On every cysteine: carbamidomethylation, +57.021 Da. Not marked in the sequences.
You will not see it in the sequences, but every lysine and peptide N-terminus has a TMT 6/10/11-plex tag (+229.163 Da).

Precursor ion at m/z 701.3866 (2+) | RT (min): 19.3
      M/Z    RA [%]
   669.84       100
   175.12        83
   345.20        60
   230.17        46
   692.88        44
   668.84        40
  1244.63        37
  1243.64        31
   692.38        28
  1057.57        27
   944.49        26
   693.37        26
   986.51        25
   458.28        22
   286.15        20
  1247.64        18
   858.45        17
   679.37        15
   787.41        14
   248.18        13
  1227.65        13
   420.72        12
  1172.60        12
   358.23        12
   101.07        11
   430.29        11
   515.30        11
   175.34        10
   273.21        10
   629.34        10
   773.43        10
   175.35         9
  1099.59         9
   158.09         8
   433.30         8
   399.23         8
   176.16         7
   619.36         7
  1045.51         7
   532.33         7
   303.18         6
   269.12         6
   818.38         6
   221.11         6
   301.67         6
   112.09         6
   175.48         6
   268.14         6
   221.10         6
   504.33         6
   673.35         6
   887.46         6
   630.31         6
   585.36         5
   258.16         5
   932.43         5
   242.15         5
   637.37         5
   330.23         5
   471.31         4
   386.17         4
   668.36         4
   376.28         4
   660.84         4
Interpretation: DLGNGTAQLQR, probability 0.99
Modified residues: only the fixed ones
Elemental formula: C55[13C]4H101N18[15N]O20
Calculated mass: 1400.7575 Da
Error: +0.8 ppm
Matched intensity: 52%
Cleavages seen: 9 of 10
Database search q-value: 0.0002
From protein: Tetratricopeptide repeat protein (DQK91_17545, A0A6P1ZC57)
Position in protein: 27-37
Organism: Oceanidesulfovibrio marinus
Measured neutral mass: 1400.759 Da
Fragment assignments:
y1: 175.12
y2: 303.18
y7: 773.43
y8: 887.46
y9: 944.49
y10: 1057.57
b1: 345.20
b2: 458.28
b3: 515.30
b4: 629.34
b6: 787.41
b7: 858.45
b8: 986.51
b9: 1099.59
b10: 1227.65
y1-NH3: 158.09
y2-NH3: 286.15
y3-NH3: 399.23
b5-H2O: 668.36
a2: 430.29
parent-H2O^2: 692.38
parent-NH3^2: 692.88
QL internal: 242.15
imm. Q: 101.07
imm. R-NH3: 112.09
whole tag: 230.17

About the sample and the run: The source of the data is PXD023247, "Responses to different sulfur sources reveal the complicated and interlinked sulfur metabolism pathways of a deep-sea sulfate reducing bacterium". In terms of species, the sample is from Oceanidesulfovibrio marinus. Experimental condition: run type: fraction series; strain: CS1; material: cells. Digestion was done with trypsin. Fragmentation by HCD; spectra measured on Q Exactive Plus.